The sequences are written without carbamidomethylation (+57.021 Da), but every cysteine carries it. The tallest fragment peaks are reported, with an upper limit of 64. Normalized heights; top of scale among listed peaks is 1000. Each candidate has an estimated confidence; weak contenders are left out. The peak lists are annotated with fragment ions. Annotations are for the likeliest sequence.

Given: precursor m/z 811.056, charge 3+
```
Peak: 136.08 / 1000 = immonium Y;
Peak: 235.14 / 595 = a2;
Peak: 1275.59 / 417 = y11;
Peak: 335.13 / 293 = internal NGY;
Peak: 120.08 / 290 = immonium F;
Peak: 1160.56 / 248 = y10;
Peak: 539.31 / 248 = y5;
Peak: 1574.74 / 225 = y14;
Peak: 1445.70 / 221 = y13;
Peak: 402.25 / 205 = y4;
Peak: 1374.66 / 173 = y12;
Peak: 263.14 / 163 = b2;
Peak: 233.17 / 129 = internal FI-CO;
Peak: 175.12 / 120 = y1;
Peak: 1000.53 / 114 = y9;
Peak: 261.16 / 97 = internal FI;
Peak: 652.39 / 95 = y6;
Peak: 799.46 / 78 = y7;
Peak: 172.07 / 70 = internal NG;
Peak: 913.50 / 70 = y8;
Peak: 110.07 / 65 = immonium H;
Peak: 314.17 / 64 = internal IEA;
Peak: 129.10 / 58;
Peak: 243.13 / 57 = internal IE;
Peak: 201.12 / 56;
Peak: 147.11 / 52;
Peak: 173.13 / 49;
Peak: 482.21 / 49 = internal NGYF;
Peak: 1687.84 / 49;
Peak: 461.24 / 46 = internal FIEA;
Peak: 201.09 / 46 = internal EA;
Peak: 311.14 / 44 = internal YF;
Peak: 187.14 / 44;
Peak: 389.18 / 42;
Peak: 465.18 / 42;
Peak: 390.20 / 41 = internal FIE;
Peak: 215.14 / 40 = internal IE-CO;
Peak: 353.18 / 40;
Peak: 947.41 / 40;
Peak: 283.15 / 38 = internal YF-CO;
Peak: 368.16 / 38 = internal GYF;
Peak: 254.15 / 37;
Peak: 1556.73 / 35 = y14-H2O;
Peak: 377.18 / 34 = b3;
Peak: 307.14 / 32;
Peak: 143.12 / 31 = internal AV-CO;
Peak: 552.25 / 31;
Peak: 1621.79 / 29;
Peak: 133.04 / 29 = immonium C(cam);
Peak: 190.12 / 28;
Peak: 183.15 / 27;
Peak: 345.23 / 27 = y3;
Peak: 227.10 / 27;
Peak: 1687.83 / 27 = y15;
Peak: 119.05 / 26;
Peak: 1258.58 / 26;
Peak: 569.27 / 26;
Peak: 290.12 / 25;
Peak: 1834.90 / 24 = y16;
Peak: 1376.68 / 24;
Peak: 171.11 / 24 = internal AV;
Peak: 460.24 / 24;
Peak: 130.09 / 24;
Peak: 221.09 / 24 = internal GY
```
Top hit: YVNGYFIEAVDCSNFLHGGIR
Assignment confidence: very high
Mods: only the fixed ones
Elemental formula: C110H159N29O32S
Calculated monoisotopic mass: 2430.1427 Da
Share of listed intensity explained: 87%
Bond coverage: 17 of 20
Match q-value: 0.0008
Precursor neutral mass: 2430.146 Da
Residues whose order the peaks leave open: Y1-V2, G4-Y5, G19-I20

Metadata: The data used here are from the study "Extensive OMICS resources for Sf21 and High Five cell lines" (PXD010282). The study covers Spodoptera frugiperda and Trichoplusia ni. Recorded for this sample: strain: Sf21; material: cells; extract: tryptic peptides, high pH reversed-phase prefractionated; method: MaxQuant Andromeda peak list, HCD FTMS. The proteins had been digested by trypsin. The peak lists were processed by MaxQuant, which moves fragments of known charge to their 1+ m/z.